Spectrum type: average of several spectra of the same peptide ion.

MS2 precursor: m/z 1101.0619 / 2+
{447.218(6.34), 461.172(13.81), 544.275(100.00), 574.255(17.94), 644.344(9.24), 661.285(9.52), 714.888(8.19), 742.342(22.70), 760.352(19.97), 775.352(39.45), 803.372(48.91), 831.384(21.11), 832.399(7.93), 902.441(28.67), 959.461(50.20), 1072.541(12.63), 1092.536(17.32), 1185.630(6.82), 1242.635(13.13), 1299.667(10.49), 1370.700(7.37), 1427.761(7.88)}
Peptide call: C(cam)TGAALSVAANLLGVC(cam)VPGSGAR
Confidence: very strong
Mods: carbamidomethylation on C1 and carbamidomethylation on C16; Chemical formula: C91H157N29O30S2; Bonds covered: 13 of 22; Order taken from the database: C1-A5, C16-V17, G19-R23
Fragment ions: y5 (447.218), b5 (461.172), y6 (544.275), b6 (574.255), b7 (661.285), b8-H2O (742.342), b8 (760.352), y8 (803.372), b9 (831.384), b9 isotope (832.399), b10 (902.441), y10 (959.461), y11 (1072.541), p-NH3 2+ (1092.536), y12 (1185.630), b13 (1242.635), b14 (1299.667), y14 (1370.700)

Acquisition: The sample was taken from Zea mays. Fragmented by CID.